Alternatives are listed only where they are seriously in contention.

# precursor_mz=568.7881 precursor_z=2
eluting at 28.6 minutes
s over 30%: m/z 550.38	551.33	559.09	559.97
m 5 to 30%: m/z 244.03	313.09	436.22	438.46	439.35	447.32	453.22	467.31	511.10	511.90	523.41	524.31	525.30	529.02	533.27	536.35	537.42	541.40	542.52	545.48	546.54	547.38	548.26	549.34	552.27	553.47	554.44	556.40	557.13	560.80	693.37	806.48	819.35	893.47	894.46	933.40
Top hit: NESLKEFNR
Confidence: confident, 99%
Other possibilities: n/a
Elemental formula: C48H77N15O17
Error: -0.5 ppm
Backbone bonds with an ion: 5 of 8
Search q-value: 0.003
Source protein: Arginine--tRNA ligase (argS, Q189Q7)
Neutral mass: 1135.562 Da
Order not fixed by the main ion series: K5-E6, F7-R9
Annotated peaks:
b2 244.03
b3-H2O 313.09
y3 436.22
y7²⁺ 447.32
y8²⁺ 511.90
precursor-H2O²⁺ 559.97
y5 693.37
y6 806.48
y7 893.47
y7 iso1 894.46

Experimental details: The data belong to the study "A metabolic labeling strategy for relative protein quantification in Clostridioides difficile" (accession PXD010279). Derived from Clostridioides difficile 630. The sample was digested using trypsin. The instrument was LTQ Orbitrap Velos, and the fragmentation method was CID. Fragment m/z values are accurate only to about 0.5.